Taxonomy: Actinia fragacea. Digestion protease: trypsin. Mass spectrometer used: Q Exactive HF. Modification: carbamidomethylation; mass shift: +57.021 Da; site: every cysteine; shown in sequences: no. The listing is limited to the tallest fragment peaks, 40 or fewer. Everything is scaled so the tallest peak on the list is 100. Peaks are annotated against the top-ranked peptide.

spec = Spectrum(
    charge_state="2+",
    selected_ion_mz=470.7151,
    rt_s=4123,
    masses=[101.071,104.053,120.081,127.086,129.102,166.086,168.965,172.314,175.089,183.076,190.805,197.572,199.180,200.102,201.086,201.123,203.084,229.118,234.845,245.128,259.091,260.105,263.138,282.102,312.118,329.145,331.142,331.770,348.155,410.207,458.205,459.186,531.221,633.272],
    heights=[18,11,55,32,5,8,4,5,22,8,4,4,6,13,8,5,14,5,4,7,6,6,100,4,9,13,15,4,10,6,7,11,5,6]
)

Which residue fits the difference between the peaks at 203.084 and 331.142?
Spacing 128.058 -> glutamine (Q), residue mass 128.059.

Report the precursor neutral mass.
939.416 Da, found by subtracting 1.00728 from the m/z and multiplying the difference by 2.

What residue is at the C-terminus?
Phenylalanine [F].

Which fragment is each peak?
166.086 [y1 +F]; 263.138 [y2 +P]; 410.207 [y3 +F]; 203.084 [b2 +AM]; 331.142 [b3 +Q]; 531.221 [b5 +AE]; 245.128 [y2-H2O]; 175.089 [a2]; 183.076 [int. AE-H2O]; 200.102 [int. QA]; 201.086 [int. AE]; 260.105 [int. MQ]; 329.145 [int. QAE]; 348.155 [int. AEF]; 101.071 [imm Q]; 104.053 [imm M]; 120.081 [imm F]

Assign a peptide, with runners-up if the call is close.
AMQAEFPF
Assignment confidence: 0.98

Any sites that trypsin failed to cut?
None were missed.

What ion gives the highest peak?
The ion at m/z 263.138 is y2, corresponding to the last 2 residues (PF), charge 1+.

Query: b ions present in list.
b2, b3 and b5.

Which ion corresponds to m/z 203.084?
The peak at m/z 203.084 comes from b2, that is, the first 2 residues (AM), charge 1+.